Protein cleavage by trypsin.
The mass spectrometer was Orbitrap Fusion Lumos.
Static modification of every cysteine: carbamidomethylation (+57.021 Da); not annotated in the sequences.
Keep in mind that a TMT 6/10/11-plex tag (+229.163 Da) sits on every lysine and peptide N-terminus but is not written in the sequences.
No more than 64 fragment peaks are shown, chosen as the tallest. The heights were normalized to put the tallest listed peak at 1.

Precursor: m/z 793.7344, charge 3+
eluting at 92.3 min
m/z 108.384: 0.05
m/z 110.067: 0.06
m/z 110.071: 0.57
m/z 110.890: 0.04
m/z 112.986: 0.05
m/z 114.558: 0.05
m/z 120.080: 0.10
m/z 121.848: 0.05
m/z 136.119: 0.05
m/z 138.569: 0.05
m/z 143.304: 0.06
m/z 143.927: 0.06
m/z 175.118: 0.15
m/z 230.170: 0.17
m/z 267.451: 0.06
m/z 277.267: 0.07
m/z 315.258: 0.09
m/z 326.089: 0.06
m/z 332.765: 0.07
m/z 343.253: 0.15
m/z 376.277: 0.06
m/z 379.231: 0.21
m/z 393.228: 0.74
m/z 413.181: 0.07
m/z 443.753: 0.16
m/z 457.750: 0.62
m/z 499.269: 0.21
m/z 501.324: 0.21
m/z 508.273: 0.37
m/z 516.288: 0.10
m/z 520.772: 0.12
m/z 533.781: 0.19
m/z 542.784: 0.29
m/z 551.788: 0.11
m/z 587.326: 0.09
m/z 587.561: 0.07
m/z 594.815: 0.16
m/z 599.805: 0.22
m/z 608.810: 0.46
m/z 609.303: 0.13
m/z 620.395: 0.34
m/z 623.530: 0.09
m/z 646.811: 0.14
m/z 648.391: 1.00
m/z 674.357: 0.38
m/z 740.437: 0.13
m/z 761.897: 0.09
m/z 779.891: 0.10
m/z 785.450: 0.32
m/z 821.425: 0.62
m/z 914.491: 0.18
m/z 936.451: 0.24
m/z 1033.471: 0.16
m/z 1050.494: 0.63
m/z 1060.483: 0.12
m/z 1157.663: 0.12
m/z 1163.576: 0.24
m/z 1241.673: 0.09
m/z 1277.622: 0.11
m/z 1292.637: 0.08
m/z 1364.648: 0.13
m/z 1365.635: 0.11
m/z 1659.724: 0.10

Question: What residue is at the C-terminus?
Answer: Arginine (R).

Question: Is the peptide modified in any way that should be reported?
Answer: None.

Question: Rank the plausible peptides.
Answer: LTGFHETSNINDFSAGVANR (99%)

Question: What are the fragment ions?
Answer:
mz,ion
648.391,b4
393.228,b5 2+
1050.494,y10
821.425,y8
457.750,b6 2+
110.071,imm. H
608.810,b9 2+
674.357,y7
508.273,b7 2+
620.395,a4
785.450,b5
542.784,b8-H2O 2+
936.451,y9
1163.576,y11
599.805,b9-H2O 2+
501.324,b3
914.491,b6
230.170,whole tag
1033.471,y10-NH3
343.253,b1
175.118,y1
1364.648,y13
551.788,b8 2+
1277.622,y12
516.288,y5
120.080,imm. F
779.891,b12 2+
587.326,y6
315.258,a1

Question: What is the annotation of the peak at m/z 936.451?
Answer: The peak at m/z 936.451 is the ion y9, which here means the last 9 residues (DFSAGVANR), charge 1+.

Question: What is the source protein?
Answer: Glutamine synthetase (GLUL, A0ABI7WDJ3), residues 433 to 452.

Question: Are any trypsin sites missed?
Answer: No site was missed.